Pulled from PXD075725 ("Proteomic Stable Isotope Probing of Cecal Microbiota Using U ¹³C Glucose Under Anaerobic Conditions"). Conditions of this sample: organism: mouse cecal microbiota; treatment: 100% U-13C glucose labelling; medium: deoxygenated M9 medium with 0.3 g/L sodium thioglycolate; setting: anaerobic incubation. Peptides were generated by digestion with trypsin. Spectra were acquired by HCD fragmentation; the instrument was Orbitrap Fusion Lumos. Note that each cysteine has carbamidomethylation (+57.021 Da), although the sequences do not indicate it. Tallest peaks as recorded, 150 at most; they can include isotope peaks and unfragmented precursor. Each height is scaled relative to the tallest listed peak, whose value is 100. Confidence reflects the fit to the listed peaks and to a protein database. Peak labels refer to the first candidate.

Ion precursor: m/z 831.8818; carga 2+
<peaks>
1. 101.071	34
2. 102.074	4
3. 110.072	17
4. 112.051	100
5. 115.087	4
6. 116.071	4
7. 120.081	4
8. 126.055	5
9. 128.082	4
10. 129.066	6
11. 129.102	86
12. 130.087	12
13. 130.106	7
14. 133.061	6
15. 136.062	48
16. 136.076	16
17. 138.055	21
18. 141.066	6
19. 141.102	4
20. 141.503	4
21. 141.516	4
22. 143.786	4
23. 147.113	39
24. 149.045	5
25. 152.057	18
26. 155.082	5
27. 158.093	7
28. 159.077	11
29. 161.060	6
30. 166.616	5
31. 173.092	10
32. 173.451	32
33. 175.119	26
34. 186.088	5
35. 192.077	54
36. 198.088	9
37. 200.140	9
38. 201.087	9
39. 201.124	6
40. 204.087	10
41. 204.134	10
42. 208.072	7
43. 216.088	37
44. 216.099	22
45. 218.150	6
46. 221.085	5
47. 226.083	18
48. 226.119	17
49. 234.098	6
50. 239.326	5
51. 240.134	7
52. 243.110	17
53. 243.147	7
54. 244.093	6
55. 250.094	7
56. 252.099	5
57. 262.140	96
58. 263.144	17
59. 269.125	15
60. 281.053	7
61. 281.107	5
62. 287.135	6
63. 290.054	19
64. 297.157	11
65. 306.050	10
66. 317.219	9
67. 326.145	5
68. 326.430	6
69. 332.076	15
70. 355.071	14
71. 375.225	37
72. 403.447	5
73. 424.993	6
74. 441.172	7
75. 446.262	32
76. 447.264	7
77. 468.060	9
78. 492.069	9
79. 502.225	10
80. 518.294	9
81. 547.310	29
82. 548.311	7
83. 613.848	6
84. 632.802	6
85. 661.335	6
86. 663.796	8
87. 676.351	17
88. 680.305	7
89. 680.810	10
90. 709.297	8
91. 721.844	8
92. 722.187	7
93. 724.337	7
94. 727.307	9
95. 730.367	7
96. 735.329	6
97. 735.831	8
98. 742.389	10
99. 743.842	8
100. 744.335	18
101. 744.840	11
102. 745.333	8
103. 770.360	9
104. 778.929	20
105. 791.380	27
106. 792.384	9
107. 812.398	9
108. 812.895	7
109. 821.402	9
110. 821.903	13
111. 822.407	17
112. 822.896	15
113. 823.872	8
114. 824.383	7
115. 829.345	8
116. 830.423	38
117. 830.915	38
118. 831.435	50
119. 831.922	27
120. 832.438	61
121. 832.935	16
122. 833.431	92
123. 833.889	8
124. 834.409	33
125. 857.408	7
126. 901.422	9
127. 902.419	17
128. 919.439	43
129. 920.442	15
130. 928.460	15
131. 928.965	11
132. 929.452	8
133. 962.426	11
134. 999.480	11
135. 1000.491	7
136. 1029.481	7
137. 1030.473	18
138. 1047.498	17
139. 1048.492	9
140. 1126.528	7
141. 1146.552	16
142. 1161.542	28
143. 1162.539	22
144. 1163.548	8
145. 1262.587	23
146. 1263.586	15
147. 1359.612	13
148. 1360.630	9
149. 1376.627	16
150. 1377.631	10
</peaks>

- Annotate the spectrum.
  147.113 = y1 +K, 262.140 = y2 +D, 375.225 = y3 +I, 446.262 = y4 +A, 547.310 = y5 +T, 676.351 = y6 +E, 791.380 = y7 +D, 919.439 = y8 +Q, 1047.498 = y9 +Q, 1161.542 = y10 +N, 1262.587 = y11 +T, 1376.627 = y12 +N, 159.077 = b2 +AS, 287.135 = b3 +Q, 502.225 = b5 +NT, 744.335 = b7 +NQ, 129.102 = y1-H2O, 130.087 = y1-NH3, 901.422 = y8-H2O, 902.419 = y8-NH3, 1029.481 = y9-H2O, 1030.473 = y9-NH3, 1359.612 = y12-NH3, 680.305 = y12-NH3(2+), 743.842 = y13-H2O(2+), 141.066 = b2-H2O, 269.125 = b3-H2O, 727.307 = b7-NH3, 101.071 = imm. Q, 102.074 = imm. Q+i, 130.106 = y1-H2O+i, 263.144 = y2+i, 447.264 = y4+i, 548.311 = y5+i, 680.810 = y12-NH3(2+)+i, 745.333 = b7+i, 792.384 = y7+i, 920.442 = y8+i, 1048.492 = y9+i, 1162.539 = y10+i, 1163.548 = y10+2i, 1263.586 = y11+i, 1377.631 = y12+i

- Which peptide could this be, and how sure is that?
  1. ASQNTNQQDETAIDK - very high, 99%